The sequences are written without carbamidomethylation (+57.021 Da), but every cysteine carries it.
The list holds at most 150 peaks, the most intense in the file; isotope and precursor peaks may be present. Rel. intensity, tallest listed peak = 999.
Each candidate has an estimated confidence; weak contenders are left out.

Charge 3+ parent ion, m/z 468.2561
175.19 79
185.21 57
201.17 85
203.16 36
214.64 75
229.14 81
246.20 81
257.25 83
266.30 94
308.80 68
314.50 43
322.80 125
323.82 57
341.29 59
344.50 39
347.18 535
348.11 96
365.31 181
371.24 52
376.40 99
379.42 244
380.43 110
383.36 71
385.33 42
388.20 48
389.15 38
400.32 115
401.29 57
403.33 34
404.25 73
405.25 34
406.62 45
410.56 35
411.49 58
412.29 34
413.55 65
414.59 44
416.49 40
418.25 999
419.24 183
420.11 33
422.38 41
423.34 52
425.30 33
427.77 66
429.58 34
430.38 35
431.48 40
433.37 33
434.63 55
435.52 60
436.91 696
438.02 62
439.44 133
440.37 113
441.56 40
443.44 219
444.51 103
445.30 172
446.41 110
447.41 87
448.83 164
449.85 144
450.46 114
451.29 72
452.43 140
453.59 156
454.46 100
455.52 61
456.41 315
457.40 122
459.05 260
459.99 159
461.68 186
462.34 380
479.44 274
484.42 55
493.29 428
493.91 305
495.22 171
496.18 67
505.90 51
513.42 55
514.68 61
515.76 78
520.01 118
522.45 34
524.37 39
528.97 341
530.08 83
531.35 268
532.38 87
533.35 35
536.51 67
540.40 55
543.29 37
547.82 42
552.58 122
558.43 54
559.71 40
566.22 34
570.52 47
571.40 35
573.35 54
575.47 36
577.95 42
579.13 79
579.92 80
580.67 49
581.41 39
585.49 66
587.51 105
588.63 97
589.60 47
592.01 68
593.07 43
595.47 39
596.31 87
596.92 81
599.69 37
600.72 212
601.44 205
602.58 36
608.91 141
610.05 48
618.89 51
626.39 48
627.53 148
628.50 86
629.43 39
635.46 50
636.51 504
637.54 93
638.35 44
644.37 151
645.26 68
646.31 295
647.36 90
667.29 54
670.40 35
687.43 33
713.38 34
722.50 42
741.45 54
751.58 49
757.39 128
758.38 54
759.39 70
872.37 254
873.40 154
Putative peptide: MADRVALDLATAR (99%)
Chemical formula: C58H103N19O19S; Precursor error: +4.7 ppm; Intensity explained: 41%; Measured neutral mass: 1401.746 Da; Residues whose order the peaks leave open: D3-V5, A12-R13
Ion assignments: 246.20 (y2 +AR), 347.18 (y3 +T), 418.25 (y4 +A), 531.35 (y5 +L), 266.30 (y5(2+)), 646.31 (y6 +D), 759.39 (y7 +L), 636.51 (y12(2+)), 203.16 (b2 +MA), 573.35 (b5 +DRV), 644.37 (b6 +A), 322.80 (b6(2+)), 757.39 (b7 +L), 379.42 (b7(2+)), 872.37 (b8 +D), 436.91 (b8(2+)), 493.29 (b9(2+) +L), 528.97 (b10(2+) +A), 229.14 (y2-NH3), 456.41 (y9-H2O(2+)), 462.34 (parent-H2O(3+)), 419.24 (y4 iso1), 532.38 (y5 iso1), 645.26 (b6 iso1), 647.36 (y6 iso1), 758.38 (b7 iso1), 873.40 (b8 iso1)

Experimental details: Recorded for this sample: run type: standard; material: synthetic tryptic peptide pool. Fragment spectra were generated by CID and measured on Orbitrap Fusion ETD. Fragment m/z values are accurate only to about 0.5. Material: synthetic peptides.